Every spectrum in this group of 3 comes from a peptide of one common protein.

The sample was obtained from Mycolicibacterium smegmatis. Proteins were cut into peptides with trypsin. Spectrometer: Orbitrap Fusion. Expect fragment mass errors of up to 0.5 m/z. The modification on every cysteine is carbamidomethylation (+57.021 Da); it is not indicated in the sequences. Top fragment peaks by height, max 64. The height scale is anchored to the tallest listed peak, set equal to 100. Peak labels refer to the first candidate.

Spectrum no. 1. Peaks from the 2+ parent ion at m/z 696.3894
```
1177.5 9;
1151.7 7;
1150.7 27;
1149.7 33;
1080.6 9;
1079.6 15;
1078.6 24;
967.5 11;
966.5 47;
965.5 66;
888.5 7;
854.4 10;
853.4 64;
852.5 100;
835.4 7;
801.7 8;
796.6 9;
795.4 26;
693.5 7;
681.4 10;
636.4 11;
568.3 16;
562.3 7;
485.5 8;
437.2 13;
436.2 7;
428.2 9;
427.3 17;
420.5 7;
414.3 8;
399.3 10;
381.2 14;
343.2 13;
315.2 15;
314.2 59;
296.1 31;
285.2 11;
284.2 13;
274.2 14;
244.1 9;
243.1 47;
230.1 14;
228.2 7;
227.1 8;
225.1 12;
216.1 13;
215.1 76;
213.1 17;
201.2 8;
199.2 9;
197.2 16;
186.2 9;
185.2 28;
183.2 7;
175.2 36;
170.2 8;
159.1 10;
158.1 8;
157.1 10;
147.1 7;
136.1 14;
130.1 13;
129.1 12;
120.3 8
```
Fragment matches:
175.2  y1
274.2  y2
437.2  y3
568.3  y4
681.4  y5
795.4  y6
852.5  y7
965.5  y8
1078.6  y9
1149.7  y10
243.1  b2
314.2  b3
427.3  b4
157.1  y1-H2O
835.4  y7-NH3
225.1  b2-H2O
296.1  b3-H2O
693.5  b7-H2O
215.1  a2
399.3  a4
136.1  immonium Y
796.6  y6 isotope
853.4  y7 isotope
966.5  y8 isotope
1079.6  y9 isotope
1150.7  y10 isotope
Best candidate: EIALIGNLMYVR, probability 0.99

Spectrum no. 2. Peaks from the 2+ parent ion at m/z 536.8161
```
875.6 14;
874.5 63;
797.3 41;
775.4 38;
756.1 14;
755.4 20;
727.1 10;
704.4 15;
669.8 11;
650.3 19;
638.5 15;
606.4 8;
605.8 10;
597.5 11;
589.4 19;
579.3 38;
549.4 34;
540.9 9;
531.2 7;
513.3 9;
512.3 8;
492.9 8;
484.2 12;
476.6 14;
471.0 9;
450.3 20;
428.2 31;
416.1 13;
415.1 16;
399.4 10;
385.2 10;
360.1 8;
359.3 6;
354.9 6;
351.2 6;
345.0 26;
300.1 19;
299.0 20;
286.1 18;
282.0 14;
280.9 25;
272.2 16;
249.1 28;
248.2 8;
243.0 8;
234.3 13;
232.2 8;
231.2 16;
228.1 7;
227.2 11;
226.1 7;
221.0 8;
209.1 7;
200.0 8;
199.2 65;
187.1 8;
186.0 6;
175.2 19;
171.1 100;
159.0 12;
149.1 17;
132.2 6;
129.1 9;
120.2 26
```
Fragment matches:
234.3  y2
589.4  y5
704.4  y6
775.4  y7
874.5  y8
199.2  b2
484.2  b5
597.5  b6
129.1  y1-H2O
351.2  b4-H2O
579.3  b6-H2O
171.1  a2
875.6  y8 isotope
Best candidate: VVVADLLESK, probability 0.99

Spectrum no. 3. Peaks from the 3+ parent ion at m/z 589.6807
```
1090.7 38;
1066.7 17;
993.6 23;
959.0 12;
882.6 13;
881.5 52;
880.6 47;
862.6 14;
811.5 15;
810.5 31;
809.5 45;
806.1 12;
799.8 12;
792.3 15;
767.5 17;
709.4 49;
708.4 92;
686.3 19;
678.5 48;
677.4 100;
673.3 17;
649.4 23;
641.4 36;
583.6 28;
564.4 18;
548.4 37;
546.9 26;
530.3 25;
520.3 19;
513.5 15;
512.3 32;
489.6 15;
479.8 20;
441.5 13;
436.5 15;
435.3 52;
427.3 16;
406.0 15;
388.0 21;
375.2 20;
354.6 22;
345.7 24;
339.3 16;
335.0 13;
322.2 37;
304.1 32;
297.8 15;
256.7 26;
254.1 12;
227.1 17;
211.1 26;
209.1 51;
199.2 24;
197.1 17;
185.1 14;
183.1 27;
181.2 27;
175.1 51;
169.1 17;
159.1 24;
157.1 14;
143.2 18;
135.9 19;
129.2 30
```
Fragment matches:
175.1  y1
375.2  y3
512.3  y4
256.7  y4²⁺
708.4  y6
809.5  y7
880.6  y8
993.6  y9
1090.7  y10
209.1  b2
322.2  b3
435.3  b4
548.4  b5
677.4  b6
339.3  b6²⁺
388.0  b7²⁺
479.8  b9²⁺
157.1  y1-H2O
181.2  a2
649.4  a6
520.3  a5 or y14³⁺
530.3  b10²⁺ or b5-H2O
678.5  b6 isotope
709.4  y6 isotope
810.5  y7 isotope
Best candidate: HAILIEPLATPVHTVR, probability 0.99

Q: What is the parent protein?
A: Oxidoreductase, zinc-binding dehydrogenase family protein (MSMEG_3603, A0QYB8).

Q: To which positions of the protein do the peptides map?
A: HAILIEPLATPVHTVR (144-159), VVVADLLESK (196-205), EIALIGNLMYVR (284-295).

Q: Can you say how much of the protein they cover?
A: Coverage by residue: 38 of 348 (11%).